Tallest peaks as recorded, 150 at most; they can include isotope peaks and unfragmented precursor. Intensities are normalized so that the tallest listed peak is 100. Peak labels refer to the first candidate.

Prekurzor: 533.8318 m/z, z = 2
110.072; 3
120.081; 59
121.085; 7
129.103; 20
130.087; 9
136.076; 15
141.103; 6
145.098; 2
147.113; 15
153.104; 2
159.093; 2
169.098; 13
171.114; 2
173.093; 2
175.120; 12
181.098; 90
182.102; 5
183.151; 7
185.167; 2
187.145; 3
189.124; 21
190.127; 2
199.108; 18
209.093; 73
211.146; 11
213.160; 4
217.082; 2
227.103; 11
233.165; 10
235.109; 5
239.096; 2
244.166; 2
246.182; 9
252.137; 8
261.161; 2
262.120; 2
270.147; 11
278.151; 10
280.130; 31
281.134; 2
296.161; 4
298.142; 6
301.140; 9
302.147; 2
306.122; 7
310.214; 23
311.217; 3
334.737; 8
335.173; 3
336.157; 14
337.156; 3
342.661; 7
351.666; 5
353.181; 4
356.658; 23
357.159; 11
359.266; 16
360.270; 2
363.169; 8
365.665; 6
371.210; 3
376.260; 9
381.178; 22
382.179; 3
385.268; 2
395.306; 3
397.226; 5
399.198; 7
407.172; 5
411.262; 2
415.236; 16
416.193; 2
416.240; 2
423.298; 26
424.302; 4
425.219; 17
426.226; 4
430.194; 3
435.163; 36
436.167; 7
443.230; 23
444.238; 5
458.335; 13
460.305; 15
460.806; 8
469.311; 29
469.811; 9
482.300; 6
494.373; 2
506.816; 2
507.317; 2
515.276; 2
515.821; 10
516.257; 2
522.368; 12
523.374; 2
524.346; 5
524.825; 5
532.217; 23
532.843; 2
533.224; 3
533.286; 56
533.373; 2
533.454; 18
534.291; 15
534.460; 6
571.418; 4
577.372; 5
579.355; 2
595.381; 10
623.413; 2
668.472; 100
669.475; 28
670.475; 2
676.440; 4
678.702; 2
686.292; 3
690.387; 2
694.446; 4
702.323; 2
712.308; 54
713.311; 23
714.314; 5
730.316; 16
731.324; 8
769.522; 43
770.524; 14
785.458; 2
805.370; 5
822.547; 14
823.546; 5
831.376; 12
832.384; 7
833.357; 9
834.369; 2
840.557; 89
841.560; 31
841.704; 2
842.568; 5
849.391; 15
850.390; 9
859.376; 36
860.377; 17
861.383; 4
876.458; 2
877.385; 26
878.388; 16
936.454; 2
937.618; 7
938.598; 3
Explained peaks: y1 at 147.113, y2 at 246.182, y3 at 359.266, y4 at 458.335, y5 at 571.418, y6 at 668.472, y6(2+) at 334.737, y7 at 769.522, y7(2+) at 385.268, y8 at 840.557, y9 at 937.618, y9(2+) at 469.311, b2 at 227.103, b3 at 298.142, y1-H2O at 129.103, y1-NH3 at 130.087, y7-H2O(2+) at 376.260, y8-H2O at 822.547, y9-H2O(2+) at 460.305, b2-H2O at 209.093, b3-H2O at 280.130, b4-H2O at 381.178, b7-H2O at 690.387, a2 at 199.108, a3 at 270.147, parent-H2O(2+) at 524.825, internal-PIV at 310.214, internal-TPIV at 411.262, internal-PIVL at 423.298, internal-PIVLV at 522.368, internal-PATPIV at 579.355, b3-H2O iso1 at 281.134, internal-PIV iso1 at 311.217, y3 iso1 at 360.270, b4-H2O iso1 at 382.179, internal-PIVL iso1 at 424.302, y9-H2O(2+) iso1 at 460.806, y9(2+) iso1 at 469.811, internal-PIVLV iso1 at 523.374, y6 iso1 at 669.475, y6 iso2 at 670.475, y7 iso1 at 770.524, y8-H2O iso1 at 823.546, y8 iso1 at 841.560, y8 iso2 at 842.568
Top hit: [+42.0106]-SPATPIVLVK [0.99]
Matched intensity: 43%
From protein: Villin-like protein (VILL, O15195)
Protein positions: 681-690
Precursor neutral mass: 1065.649 Da
Order taken from the database: none

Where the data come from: The sample analysed here came from Homo sapiens. Proteolysis: trypsin. Acquired with HCD fragmentation.